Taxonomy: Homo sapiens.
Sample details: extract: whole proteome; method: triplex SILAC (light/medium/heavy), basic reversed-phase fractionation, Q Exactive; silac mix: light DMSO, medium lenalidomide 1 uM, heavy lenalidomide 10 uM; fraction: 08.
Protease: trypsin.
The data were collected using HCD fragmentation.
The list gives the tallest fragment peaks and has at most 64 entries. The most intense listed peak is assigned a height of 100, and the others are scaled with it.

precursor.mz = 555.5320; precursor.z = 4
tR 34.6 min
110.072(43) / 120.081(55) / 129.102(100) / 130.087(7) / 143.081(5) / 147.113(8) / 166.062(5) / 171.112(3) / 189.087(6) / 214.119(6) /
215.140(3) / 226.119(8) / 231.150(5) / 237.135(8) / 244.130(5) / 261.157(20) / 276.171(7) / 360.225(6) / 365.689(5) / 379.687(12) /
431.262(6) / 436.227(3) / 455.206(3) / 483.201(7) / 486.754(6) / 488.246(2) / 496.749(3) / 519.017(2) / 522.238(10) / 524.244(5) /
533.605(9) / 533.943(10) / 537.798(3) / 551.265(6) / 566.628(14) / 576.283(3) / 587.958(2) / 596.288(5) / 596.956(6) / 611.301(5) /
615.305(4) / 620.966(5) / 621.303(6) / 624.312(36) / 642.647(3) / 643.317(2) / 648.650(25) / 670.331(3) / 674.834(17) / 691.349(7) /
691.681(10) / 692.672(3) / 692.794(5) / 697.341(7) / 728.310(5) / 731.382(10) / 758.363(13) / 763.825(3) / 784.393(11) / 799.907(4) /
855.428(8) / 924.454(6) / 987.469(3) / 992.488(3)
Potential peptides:
- FKMDVHITPGTHASEHAVNK, high, 99%
Modified residues: none | Monoisotopic mass: 2218.0953 Da | Precursor error: +1.6 ppm | Taxon: Homo sapiens | Measured neutral mass: 2218.099 Da | Order not shown by the fragments: M3-D4, P9-T11, S14-E15
Ion assignments: 110.072 imm(H) | 120.081 imm(F) | 129.102 y1-H2O | 130.087 y1-NH3 | 147.113 y1 | 171.112 int. AV | 214.119 int. VN | 215.140 int. IT | 237.135 int. VH | 244.130 y2-NH3 | 261.157 y2 | 276.171 b2 | 360.225 y3 | 379.687 b6(2+) | 431.262 y4 | 436.227 b7(2+) | 483.201 int. MDVH | 486.754 b8(2+) | 496.749 y9(2+) | 522.238 b4 | 533.605 y15(3+) | 533.943 y15(3+) isotope | 551.265 b15(3+) | 566.628 y16(3+) | 596.956 b16(3+) | 615.305 y12-H2O(2+) | 621.303 b5 | 624.312 y12(2+) | 648.650 y18(3+) | 674.834 y13(2+) | 691.349 y19(3+) | 691.681 b19(3+) | 731.382 y14(2+) | 758.363 b6 | 784.393 y7 | 799.907 y15(2+) | 855.428 y8 | 992.488 y9